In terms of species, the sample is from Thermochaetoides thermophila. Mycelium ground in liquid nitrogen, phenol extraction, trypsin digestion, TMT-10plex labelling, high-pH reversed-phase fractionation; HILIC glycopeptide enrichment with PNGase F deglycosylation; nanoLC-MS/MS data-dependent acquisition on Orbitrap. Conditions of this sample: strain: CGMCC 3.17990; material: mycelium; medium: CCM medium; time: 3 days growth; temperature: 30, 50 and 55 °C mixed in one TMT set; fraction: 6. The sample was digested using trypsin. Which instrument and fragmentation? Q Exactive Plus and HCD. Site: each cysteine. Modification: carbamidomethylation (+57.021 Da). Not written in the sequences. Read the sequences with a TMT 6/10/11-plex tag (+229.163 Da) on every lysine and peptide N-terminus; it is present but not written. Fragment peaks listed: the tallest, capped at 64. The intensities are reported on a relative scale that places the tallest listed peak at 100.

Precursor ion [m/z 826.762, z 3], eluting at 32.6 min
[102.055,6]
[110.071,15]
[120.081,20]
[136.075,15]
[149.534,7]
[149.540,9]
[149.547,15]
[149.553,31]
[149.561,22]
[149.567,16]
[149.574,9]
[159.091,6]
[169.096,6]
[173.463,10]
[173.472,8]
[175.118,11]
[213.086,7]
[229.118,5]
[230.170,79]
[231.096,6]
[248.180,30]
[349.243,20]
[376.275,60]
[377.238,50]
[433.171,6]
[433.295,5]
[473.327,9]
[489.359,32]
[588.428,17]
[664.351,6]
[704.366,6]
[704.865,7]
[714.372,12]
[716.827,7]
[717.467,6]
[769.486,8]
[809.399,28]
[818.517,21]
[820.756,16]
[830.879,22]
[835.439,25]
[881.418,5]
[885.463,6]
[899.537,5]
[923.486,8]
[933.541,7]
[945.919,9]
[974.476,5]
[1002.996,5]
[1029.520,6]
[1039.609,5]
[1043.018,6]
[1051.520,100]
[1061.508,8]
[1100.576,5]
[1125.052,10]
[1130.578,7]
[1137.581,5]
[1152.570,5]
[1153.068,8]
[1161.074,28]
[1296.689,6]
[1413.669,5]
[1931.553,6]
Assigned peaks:
mz,ion
376.275,y1+ +K
489.359,y2+ +L
588.428,y3+ +V
717.467,y4+ +E
818.517,y5+ +T
933.541,y6+ +D
714.372,y10++
835.439,y12++ +IE
974.476,y14++ +YD
1002.996,y15++ +G
377.238,b1+ +F
809.399,b5+
1051.520,b7+ +IE
1152.570,b8+ +T
349.243,a1+
820.756,p-H2O+++
213.086,int ET-H2O
229.118,int DI
231.096,int ET
433.171,int PGYD
102.055,immonium E
120.081,immonium F
136.075,immonium Y
230.170,intact tag
Best match: FPGYDIETEELDTEVLK, carrying a sodium ion in place of a proton (+21.982 Da) at an undetermined site (confidence 90%)
Protein: Large ribosomal subunit protein uL18 (HT_0063640, G0SEG2)
Organism: Chaetomium thermophilum